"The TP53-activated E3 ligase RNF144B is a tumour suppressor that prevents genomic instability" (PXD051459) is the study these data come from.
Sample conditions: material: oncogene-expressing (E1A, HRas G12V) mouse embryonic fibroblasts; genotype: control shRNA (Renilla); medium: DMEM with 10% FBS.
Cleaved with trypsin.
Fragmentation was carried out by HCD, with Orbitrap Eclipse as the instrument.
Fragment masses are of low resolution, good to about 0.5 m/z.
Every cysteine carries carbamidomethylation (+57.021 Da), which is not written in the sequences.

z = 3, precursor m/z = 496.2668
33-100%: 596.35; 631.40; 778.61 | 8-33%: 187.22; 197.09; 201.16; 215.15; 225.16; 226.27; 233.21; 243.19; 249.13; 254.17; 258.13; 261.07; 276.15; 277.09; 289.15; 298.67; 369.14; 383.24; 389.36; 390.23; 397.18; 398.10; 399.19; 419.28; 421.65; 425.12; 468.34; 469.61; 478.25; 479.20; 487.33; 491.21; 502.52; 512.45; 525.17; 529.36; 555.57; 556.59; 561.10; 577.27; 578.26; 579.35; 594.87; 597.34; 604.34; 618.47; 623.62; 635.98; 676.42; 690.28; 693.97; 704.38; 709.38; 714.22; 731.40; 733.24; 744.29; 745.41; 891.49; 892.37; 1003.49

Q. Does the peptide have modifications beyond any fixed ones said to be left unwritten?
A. No, none.

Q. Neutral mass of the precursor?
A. 1485.779 Da. Working: subtract the proton mass 1.00728 from the m/z, then multiply by 3.

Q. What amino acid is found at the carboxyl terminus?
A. Lysine, K.

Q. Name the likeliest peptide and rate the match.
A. SHATQAIFEILEK
Confidence: 99%

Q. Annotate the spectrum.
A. 197.09 [a2] | 225.16 [b2] | 276.15 [y2] | 298.67 [b6++] | 389.36 [y3] | 397.18 [b4] | 502.52 [y4] | 525.17 [b5] | 596.35 [b6 or y10++] | 631.40 [y5] | 709.38 [b7] | 778.61 [y6] | 891.49 [y7]

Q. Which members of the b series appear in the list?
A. b2, b4, b5, b6 and b7.

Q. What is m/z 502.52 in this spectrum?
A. For m/z 502.52, the assignment is y4: the last 4 residues (ILEK), charge 1+.

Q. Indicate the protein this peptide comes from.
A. Bifunctional phosphoribosylaminoimidazole carboxylase/phosphoribosylaminoimidazole succinocarboxamide synthetase (Paics, Q9DCL9), residues 166 to 178.

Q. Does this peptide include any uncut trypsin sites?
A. No missed sites.